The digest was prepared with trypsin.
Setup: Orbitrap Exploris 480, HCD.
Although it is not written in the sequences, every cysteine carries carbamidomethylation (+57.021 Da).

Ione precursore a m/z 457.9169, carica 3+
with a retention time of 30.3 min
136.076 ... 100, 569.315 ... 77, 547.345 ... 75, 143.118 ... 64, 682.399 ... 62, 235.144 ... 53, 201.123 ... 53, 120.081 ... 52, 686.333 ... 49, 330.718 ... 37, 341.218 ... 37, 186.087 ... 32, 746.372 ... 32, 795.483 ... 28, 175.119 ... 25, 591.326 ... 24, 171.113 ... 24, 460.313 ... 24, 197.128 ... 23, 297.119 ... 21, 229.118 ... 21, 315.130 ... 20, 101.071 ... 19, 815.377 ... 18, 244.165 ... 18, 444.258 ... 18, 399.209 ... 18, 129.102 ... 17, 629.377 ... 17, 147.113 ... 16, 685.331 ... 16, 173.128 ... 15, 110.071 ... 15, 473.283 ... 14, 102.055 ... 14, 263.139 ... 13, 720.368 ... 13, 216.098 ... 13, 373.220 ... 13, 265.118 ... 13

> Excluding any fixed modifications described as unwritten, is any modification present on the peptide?
No modification to report.

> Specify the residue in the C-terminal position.
R, that is, arginine.

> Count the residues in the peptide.
Length: 12 residues.

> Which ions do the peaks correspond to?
[(101.071, "Imm-Q"), (102.055, "Imm-E"), (110.071, "Imm-H"), (136.076, "Imm-Y"), (175.119, "y1"), (235.144, "a2"), (263.139, "b2"), (297.119, "EGQ-H2O internal"), (315.130, "EGQ internal"), (399.209, "y3"), (569.315, "y5"), (682.399, "y6"), (795.483, "y7")]

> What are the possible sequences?
* VYEGQIIGIHSR (prob. 0.99)